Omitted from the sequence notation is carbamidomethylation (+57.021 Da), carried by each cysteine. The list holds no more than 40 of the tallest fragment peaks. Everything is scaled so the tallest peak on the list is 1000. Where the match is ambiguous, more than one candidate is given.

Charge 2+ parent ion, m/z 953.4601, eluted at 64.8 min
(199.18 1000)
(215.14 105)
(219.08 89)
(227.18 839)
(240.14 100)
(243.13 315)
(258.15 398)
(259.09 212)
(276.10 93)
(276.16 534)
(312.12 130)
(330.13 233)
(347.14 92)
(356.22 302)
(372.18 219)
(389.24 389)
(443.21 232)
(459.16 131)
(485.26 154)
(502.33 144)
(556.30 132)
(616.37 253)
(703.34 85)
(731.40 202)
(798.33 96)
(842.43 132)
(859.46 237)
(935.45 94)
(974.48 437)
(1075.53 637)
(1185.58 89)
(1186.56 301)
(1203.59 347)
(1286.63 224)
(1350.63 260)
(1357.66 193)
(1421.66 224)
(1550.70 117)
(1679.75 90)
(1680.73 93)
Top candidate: ILEEAM[Oxidation]QTDQDNLIEK (very strong, 99%)
Mods: oxidation on M6 | Chemical formula: C79H132N20O32S | Monoisotopic mass: 1904.9037 Da | Intensity explained: 95% | Backbone bonds with an ion: 13 of 15 | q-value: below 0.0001 | Protein: Sterol carrier protein 2 (SCPx, Q2QAJ8) | Species: Bombyx mori | Order not fixed by the main ion series: E15-K16
Peak labels: 276.16 is y2, 389.24 is y3, 502.33 is y4, 616.37 is y5, 731.40 is y6, 859.46 is y7, 974.48 is y8, 1075.53 is y9, 1203.59 is y10, 1350.63 is y11, 1421.66 is y12, 1550.70 is y13, 1679.75 is y14, 227.18 is b2, 356.22 is b3, 485.26 is b4, 556.30 is b5, 703.34 is b6, 258.15 is y2-H2O, 842.43 is y7-NH3, 1185.58 is y10-H2O, 1186.56 is y10-NH3, 1286.63 is y11-CH4SO, 1357.66 is y12-CH4SO, 199.18 is a2, 215.14 is int(LE-CO), 219.08 is int(AM[Oxidation]), 243.13 is int(LE), 259.09 is int(EE), 276.10 is int(M[Oxidation]Q), 312.12 is int(EEA-H2O), 330.13 is int(EEA), 347.14 is int(AM[Oxidation]Q), 372.18 is int(LEE), 443.21 is int(LEEA)

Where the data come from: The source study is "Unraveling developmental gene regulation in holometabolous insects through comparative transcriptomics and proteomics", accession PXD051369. In terms of species, the sample is from Bombyx mori. Sample details: material: whole animal; time: pupa, day 3 post-pupation; stage: pupa. For digestion, trypsin was used. How were the spectra acquired? On Orbitrap Exploris 480, using HCD.